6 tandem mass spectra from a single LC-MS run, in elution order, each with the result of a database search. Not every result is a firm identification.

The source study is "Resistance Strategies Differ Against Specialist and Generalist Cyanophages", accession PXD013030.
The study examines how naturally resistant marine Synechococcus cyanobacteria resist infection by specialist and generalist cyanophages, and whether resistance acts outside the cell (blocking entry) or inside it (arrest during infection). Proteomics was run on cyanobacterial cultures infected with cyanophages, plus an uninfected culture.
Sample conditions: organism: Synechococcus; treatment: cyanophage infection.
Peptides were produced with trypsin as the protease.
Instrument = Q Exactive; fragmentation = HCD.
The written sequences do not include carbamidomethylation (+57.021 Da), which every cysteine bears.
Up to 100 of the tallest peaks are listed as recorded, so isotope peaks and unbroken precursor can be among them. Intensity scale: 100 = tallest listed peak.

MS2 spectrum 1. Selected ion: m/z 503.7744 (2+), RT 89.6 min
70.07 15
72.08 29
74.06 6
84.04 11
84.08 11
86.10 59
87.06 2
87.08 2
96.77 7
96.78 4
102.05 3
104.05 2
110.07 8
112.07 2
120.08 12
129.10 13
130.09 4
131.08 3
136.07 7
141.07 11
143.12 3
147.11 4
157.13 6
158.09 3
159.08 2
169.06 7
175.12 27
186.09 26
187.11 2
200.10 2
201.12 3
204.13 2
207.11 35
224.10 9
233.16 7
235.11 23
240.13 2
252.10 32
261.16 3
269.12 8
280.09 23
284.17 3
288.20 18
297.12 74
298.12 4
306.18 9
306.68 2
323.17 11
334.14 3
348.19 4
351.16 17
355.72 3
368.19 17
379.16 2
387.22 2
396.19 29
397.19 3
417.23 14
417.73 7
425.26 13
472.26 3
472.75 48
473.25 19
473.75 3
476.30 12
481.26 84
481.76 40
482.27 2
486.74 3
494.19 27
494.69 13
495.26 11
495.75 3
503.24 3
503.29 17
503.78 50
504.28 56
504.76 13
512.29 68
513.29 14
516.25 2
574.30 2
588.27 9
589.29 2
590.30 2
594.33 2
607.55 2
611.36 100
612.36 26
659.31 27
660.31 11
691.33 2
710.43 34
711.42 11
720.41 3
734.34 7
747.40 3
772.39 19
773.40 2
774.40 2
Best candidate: no confident match

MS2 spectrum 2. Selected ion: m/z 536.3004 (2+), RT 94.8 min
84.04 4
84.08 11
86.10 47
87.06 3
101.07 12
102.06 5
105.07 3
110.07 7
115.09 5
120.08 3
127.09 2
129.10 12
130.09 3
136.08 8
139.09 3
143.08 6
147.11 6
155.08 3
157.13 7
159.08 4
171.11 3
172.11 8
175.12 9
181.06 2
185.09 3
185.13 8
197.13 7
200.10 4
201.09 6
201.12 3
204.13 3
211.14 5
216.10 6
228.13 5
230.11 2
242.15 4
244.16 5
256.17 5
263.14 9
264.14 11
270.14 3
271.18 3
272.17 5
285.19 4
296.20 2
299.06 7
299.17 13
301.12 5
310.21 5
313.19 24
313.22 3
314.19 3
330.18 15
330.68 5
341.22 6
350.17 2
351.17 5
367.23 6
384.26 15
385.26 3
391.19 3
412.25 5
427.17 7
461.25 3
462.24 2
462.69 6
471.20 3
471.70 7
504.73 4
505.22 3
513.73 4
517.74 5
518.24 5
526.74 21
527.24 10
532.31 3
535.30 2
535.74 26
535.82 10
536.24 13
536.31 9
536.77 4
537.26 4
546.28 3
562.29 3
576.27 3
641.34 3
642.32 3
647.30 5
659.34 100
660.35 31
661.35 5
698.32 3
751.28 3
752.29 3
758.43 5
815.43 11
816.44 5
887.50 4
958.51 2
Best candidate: unassigned

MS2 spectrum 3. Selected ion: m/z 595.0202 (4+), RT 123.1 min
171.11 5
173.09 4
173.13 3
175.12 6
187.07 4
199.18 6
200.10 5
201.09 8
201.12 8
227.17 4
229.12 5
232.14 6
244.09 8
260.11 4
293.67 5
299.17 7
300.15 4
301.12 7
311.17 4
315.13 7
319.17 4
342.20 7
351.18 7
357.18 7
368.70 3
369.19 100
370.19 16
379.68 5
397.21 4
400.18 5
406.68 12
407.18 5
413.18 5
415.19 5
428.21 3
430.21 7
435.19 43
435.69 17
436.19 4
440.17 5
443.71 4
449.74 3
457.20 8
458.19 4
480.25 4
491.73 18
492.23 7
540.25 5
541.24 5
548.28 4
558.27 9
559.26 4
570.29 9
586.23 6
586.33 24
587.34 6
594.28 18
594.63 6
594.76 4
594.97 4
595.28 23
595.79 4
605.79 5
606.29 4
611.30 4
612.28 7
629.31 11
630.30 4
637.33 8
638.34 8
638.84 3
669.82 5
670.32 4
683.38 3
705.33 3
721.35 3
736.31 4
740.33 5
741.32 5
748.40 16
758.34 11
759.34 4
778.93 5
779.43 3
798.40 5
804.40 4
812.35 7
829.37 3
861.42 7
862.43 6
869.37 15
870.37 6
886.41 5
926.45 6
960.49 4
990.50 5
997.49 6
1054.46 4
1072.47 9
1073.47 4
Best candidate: unassigned

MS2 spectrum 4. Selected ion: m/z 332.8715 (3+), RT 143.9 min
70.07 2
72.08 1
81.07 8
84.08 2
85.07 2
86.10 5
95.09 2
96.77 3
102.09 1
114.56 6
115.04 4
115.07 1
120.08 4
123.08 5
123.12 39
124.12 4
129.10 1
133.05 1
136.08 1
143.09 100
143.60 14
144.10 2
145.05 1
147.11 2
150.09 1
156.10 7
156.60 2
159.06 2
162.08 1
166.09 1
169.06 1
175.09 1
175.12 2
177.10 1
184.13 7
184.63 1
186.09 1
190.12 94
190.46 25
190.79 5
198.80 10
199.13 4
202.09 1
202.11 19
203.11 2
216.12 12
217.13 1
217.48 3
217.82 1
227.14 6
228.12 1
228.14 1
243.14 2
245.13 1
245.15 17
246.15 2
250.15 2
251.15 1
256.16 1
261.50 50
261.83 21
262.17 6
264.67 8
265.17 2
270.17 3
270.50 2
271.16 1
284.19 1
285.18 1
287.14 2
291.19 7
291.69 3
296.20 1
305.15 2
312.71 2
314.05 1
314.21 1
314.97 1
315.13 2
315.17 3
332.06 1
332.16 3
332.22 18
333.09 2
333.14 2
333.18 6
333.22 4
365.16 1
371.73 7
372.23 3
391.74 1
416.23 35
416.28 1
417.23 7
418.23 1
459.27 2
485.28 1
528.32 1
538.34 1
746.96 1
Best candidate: not identified

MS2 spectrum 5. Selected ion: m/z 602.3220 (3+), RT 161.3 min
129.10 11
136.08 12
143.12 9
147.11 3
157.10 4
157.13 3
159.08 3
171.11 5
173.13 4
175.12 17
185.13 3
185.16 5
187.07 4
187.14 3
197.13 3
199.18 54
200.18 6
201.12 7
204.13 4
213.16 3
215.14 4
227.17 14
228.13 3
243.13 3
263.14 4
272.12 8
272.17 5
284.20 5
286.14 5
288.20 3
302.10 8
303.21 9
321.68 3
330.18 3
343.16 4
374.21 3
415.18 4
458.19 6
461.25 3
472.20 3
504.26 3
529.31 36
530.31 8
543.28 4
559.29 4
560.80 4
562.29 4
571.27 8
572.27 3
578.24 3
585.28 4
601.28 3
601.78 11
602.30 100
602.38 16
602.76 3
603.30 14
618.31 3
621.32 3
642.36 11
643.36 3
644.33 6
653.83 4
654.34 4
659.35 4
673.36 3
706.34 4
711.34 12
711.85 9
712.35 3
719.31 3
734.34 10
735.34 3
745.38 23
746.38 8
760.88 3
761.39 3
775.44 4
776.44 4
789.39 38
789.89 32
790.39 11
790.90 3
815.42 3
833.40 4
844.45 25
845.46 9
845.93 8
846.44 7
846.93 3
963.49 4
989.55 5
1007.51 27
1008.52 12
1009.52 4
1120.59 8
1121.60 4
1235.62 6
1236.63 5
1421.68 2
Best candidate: no confident match

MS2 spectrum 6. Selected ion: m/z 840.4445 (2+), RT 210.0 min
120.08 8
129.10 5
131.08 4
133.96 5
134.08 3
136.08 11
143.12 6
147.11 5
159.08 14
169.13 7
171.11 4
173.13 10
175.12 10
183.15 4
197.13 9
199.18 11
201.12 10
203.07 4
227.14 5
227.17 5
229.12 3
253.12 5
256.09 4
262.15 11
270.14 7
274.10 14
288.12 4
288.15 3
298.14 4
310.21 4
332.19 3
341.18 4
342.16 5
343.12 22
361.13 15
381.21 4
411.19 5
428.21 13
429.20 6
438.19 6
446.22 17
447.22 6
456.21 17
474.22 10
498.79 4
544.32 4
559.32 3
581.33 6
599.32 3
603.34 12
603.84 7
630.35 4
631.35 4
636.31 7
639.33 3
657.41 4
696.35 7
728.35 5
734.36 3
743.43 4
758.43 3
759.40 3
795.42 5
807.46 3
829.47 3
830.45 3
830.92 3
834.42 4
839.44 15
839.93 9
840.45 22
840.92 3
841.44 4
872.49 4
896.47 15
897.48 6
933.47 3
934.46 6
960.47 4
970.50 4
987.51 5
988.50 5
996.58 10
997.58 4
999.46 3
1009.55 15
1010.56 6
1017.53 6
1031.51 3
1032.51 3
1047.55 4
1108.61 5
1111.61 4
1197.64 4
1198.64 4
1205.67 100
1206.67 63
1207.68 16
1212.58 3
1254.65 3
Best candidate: not identified